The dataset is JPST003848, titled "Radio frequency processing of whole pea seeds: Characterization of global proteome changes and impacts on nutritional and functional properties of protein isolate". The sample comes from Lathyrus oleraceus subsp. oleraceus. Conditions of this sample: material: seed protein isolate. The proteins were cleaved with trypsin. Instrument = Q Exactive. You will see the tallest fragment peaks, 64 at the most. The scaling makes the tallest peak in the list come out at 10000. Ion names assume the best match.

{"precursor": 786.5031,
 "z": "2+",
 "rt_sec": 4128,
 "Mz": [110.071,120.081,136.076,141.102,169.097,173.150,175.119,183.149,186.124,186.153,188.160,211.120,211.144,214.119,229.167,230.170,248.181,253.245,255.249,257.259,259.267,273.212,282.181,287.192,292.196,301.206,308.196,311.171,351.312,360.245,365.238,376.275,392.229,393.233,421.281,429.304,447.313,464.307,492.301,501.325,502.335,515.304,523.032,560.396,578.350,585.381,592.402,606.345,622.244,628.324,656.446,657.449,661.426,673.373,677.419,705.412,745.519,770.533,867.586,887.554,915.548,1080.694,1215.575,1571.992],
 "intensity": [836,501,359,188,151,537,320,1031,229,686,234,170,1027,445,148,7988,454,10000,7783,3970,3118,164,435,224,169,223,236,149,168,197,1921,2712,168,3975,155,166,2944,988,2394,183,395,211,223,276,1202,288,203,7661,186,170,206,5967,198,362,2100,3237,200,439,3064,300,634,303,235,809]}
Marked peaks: Imm-Y 136.076, internal PL-CO 183.149, internal VN-CO 186.124, internal PL 211.144, internal VN 214.119, cleaved tag 230.170, internal PIA 282.181, internal PLP 308.196, internal NVP 311.171, a1 365.238, y1 376.275, b1 393.233, internal PLPI 421.281, y2-H2O 429.304, y2 447.313, a2 464.307, b2 492.301, y3 560.396, a3 578.350, b3 606.345, y4 657.449, a4 677.419, b4 705.412, y5 770.533, y6 867.586, a6 887.554, b6 915.548, y8 1080.694, p 1571.992
What it could be:
* [TMT6plex]-YVNVPLPIAK[TMT6plex] - very strong
PTMs: a TMT 6/10/11-plex tag on the N-terminus and a TMT 6/10/11-plex tag on K10; Theoretical neutral mass: 1570.9852 Da; Precursor error: +4.1 ppm; Bond coverage: 9 of 9; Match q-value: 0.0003; Order taken from the database: none